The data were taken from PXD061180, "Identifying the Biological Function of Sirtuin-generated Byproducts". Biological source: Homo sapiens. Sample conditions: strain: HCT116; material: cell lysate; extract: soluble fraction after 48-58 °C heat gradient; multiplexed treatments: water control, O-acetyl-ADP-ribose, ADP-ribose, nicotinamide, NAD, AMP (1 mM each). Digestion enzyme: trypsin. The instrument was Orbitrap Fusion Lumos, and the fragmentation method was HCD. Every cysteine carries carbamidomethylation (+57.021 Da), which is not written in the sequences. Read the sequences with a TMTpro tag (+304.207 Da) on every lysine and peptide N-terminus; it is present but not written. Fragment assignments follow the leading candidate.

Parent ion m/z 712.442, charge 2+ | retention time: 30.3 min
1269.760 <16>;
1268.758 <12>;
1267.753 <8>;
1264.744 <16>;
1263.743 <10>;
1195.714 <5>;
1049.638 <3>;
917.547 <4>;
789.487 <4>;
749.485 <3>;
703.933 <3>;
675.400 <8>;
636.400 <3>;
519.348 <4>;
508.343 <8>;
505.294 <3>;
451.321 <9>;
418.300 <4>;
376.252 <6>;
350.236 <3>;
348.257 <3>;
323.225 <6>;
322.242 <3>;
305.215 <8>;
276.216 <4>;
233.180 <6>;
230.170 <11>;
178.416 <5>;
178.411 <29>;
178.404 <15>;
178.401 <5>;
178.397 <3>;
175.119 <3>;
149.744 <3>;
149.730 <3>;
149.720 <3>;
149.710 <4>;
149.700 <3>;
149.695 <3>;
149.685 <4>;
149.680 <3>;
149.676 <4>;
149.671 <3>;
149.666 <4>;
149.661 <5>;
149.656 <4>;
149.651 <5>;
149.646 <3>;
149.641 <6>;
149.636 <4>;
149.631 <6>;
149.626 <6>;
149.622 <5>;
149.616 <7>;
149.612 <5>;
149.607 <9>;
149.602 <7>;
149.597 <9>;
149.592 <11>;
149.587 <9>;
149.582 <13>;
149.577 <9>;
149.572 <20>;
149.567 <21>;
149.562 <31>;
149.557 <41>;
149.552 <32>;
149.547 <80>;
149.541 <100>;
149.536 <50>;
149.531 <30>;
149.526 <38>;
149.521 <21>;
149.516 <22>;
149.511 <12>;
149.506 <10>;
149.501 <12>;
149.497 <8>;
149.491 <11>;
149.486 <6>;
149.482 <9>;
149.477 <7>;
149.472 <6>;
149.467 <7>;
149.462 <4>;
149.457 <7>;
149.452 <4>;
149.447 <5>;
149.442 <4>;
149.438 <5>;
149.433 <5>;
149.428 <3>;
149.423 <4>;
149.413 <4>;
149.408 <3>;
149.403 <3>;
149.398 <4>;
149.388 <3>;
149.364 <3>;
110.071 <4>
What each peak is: 451.321 y1 +K | 508.343 y2 +G | 636.400 y3 +Q | 749.485 y4 +L | 376.252 b1 +A | 505.294 b2 +E | 675.400 b4 +GL | 348.257 a1 | 703.933 prec-NH3^2 | 305.215 whole tag
Match: AEGLLQGK
Reliability: 90%
Calculated mass: 1422.8692 Da; Bond coverage: 6 of 7; Protein: Poly [ADP-ribose] polymerase 2 (PARP2, Q9UGN5); Protein positions: 505-512; Taxon: Homo sapiens; Observed mass: 1422.869 Da; Residues whose order the peaks leave open: G3-L4